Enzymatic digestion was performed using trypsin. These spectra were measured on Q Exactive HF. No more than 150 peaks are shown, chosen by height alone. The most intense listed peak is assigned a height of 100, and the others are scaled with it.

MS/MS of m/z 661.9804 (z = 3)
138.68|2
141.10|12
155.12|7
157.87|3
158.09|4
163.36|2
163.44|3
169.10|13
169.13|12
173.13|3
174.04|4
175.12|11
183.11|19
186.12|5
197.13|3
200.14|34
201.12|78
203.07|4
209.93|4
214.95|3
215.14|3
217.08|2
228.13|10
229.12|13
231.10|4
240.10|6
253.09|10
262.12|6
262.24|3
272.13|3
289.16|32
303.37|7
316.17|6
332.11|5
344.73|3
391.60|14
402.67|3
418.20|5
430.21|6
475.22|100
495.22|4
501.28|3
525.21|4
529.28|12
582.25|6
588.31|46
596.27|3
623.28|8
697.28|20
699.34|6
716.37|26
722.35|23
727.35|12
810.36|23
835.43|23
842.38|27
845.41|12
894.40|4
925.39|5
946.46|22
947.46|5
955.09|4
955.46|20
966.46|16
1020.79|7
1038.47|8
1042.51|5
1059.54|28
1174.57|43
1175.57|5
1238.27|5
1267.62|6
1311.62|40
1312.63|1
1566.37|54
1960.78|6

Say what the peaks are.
[(175.12, "y1 +R"), (289.16, "y3 +GG"), (418.20, "y4 +E"), (475.22, "y5 +G"), (588.31, "y6 +L"), (716.37, "y7 +Q"), (845.41, "y8 +E"), (946.46, "y9 +T"), (1059.54, "y10 +L"), (1174.57, "y11 +D"), (1311.62, "y12 +H"), (229.12, "b2 +N(+0.98)L"), (810.36, "b7"), (925.39, "b8 +D"), (1038.47, "b9 +L"), (158.09, "y1-NH3"), (272.13, "y3-NH3"), (699.34, "y7-NH3"), (1042.51, "y10-NH3"), (201.12, "a2"), (197.13, "int. LT-H2O"), (203.07, "int. SD"), (215.14, "int. LT"), (231.10, "int. TE"), (253.09, "int. HD"), (332.11, "int. SDE"), (495.22, "int. DEIH"), (947.46, "y9 13C"), (1175.57, "y11 13C"), (1312.63, "y12 13C")]

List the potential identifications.
N(+0.98)LSDEIHDLTEQLGEGGR (strong)

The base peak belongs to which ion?
Peak at m/z 475.22, assigned y5: the last 5 residues (GEGGR), charge 1+.

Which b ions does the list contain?
b2, b7, b8 and b9.